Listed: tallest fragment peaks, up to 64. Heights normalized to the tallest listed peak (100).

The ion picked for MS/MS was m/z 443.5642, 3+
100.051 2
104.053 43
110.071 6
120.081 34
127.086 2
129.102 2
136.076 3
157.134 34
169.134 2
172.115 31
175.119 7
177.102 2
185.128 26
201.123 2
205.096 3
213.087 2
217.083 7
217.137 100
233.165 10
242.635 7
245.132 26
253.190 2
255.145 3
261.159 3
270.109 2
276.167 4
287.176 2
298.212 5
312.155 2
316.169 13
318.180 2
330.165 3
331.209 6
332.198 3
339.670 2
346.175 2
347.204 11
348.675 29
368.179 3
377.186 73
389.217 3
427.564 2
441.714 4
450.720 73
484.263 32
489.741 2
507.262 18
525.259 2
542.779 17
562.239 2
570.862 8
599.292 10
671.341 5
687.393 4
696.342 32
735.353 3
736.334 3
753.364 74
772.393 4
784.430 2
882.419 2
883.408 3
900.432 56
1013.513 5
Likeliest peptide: MLALFGPDHATR
Estimated confidence: near certain
Formula: C59H93N17O16S | Error: +0.1 ppm | Cleavages seen: 10 of 11 | Taxon: Akkermansia muciniphila
Assigned peaks: 175.12 is y1; 276.17 is y2; 347.20 is y3; 484.26 is y4; 242.64 is y4^2; 599.29 is y5; 696.34 is y6; 348.68 is y6^2; 753.36 is y7; 377.19 is y7^2; 900.43 is y8; 450.72 is y8^2; 1013.51 is y9; 507.26 is y9^2; 542.78 is y10^2; 245.13 is b2; 316.17 is b3; 339.67 is y6-H2O^2; 735.35 is y7-H2O; 736.33 is y7-NH3; 368.18 is y7-H2O^2; 882.42 is y8-H2O; 883.41 is y8-NH3; 441.71 is y8-H2O^2; 217.14 is a2; 157.13 is LA-CO internal; 177.10 is FG-CO internal; 185.13 is LA internal; 205.10 is FG internal; 213.09 is PD internal; 233.17 is LF-CO internal; 261.16 is LF internal; 270.11 is GPD internal; 298.21 is LAL internal; 318.18 is LFG internal; 332.20 is ALF internal; 389.22 is ALFG internal; 104.05 is imm. M; 110.07 is imm. H; 120.08 is imm. F

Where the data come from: Organism of origin: Akkermansia muciniphila ATCC BAA-835. Recorded for this sample: strain: MucT (ATCC BAA-835); material: cells; medium: basal medium; treatment: vehicle control; time: 21 h. The digest was prepared with trypsin. The mass spectrometer used was Orbitrap Exploris 480, with HCD as the fragmentation method.